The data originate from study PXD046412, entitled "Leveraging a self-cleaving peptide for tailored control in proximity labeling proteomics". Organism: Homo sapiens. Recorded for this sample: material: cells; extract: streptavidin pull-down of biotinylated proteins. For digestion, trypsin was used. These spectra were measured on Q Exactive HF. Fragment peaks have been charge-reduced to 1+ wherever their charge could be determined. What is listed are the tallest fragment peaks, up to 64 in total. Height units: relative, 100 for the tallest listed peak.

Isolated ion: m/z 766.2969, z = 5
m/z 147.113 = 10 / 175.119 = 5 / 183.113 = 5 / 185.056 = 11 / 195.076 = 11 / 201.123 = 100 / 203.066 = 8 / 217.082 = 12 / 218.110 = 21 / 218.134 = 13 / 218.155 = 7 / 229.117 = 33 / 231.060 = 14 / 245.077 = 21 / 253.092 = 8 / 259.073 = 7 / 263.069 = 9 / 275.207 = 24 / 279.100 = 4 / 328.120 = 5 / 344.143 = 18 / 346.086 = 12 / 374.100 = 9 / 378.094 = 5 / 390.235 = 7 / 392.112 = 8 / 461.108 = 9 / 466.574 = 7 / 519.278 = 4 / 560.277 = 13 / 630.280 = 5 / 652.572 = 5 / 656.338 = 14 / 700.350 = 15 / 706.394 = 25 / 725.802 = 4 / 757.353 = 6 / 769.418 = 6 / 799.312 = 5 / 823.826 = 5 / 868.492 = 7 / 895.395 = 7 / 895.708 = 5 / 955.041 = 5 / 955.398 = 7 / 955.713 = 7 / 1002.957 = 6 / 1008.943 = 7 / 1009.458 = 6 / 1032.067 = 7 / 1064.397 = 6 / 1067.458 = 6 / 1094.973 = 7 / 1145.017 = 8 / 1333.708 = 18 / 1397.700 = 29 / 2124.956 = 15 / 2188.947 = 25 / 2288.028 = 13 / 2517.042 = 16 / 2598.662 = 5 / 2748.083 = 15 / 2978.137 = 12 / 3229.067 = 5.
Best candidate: DLDEM[Oxidation]DDDDDDDDVGDHDDDHPGM[Oxidation]EVVLHEDKK - firm, 98%
Modifications: oxidation on M5 and oxidation on M24; Theoretical neutral mass: 3826.4490 Da; Error: -0.2 ppm; Bond coverage: 16 of 32; Source protein: 116 kDa U5 small nuclear ribonucleoprotein component (EFTUD2, Q15029); Position in protein: 32-64; Organism: Homo sapiens; Order not shown by the fragments: D1-L2, E4-D7, G15-D16, H17-H21, P22-V26
Identified fragments: a2 (201.123), b2 (229.117), y12 (1397.700), y19 (2188.947), y2 (275.207), internal-DE (245.077), b3 (344.143), y12-CH4SO (1333.708), y19-CH4SO (2124.956), y24 (2748.083), internal-DD (231.060), y5 (656.338), y20 (2288.028), internal-DDD (346.086), y26 (2978.137), internal-DE-CO (217.082), y1 (147.113), internal-M[Oxidation]D (263.069), internal-DEM[Oxidation]-H2O (374.100), internal-DH (253.092), internal-DEM[Oxidation] (392.112), internal-DD-CO (203.066), y19 2+ (1094.973), y7 (868.492), y3 (390.235), y12 3+ (466.574), y17 2+ (1008.943), y6 (769.418), y25 3+ (955.041), internal-M[Oxidation]DD (378.094), y4 (519.278)